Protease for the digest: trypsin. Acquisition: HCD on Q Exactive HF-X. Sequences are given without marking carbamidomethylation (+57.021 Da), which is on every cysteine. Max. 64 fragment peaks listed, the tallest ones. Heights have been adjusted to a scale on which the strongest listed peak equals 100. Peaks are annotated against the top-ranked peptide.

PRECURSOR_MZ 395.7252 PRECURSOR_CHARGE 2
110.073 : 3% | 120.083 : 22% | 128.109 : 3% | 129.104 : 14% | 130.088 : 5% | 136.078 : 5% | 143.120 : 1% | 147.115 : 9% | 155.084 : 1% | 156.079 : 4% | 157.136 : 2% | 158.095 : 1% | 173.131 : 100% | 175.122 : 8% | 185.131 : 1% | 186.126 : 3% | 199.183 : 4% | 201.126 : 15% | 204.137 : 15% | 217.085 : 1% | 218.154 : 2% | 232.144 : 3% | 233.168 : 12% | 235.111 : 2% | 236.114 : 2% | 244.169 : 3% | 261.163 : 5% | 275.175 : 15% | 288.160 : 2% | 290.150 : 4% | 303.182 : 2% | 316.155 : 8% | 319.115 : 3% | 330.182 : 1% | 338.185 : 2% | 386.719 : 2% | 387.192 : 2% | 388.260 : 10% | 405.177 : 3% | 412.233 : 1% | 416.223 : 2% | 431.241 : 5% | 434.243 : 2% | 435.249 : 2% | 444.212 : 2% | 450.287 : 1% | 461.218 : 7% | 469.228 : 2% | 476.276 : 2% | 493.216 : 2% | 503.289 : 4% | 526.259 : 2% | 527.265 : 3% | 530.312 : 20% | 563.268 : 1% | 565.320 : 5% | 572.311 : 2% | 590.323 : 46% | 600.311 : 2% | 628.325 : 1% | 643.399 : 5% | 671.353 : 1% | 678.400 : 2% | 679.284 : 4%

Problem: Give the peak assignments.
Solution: 147.115 = y1 +K, 204.137 = y2 +G, 275.175 = y3 +A, 388.260 = y4 +I, 503.289 = y5 +D, 590.323 = y6 +S, 201.126 = b2 +SL, 288.160 = b3 +S, 129.104 = y1-H2O, 130.088 = y1-NH3, 186.126 = y2-H2O, 572.311 = y6-H2O, 173.131 = a2, 386.719 = parent-H2O(2+), 157.136 = IA-CO internal, 185.131 = IA internal, 316.155 = LSD internal, 387.192 = SDIA internal

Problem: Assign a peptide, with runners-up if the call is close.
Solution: SLSDIAGK (99%)

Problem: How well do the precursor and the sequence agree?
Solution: The calculated m/z equals 395.7189; accordingly, the error equals +15.9 ppm.

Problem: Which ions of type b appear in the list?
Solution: b2 and b3.